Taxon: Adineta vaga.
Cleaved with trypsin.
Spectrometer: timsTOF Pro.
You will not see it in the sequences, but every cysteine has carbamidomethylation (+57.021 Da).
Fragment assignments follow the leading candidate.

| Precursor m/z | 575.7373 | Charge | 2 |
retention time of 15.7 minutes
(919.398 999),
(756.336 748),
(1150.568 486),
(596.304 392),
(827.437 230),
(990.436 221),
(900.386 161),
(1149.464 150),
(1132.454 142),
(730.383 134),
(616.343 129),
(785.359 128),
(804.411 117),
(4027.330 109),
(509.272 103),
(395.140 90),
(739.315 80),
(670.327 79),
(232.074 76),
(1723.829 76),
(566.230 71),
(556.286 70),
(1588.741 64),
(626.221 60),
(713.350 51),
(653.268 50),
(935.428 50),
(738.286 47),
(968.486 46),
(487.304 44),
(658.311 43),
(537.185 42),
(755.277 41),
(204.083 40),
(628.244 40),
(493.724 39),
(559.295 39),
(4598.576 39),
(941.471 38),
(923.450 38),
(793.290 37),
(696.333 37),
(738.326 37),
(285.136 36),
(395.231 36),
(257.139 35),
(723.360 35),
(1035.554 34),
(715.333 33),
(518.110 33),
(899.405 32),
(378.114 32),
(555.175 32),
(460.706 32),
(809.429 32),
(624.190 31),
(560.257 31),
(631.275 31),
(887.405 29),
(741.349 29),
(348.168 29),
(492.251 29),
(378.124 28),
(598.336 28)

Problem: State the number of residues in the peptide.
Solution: A total of 9 residues.

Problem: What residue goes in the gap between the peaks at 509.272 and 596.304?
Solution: The difference is 87.032, which corresponds to serine (S), residue mass 87.032.

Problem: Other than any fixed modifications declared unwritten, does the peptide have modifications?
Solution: No reportable modification.

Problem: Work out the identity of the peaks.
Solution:
mz,ion
204.083,a2
232.074,b2
395.140,b3
395.231,y3
492.251,y4-NH3
509.272,y4
555.175,b4
596.304,y5
624.190,b5-H2O
738.326,y6-H2O
739.315,y6-NH3
756.336,y6
919.398,y7
990.436,y8

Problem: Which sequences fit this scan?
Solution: CAYCSNTFK
Posterior probability: 0.99
Other contenders: n/a

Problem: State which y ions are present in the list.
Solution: y3, y4, y5, y6, y7 and y8.

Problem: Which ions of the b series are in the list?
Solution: b2, b3 and b4.

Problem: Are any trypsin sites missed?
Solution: None were missed.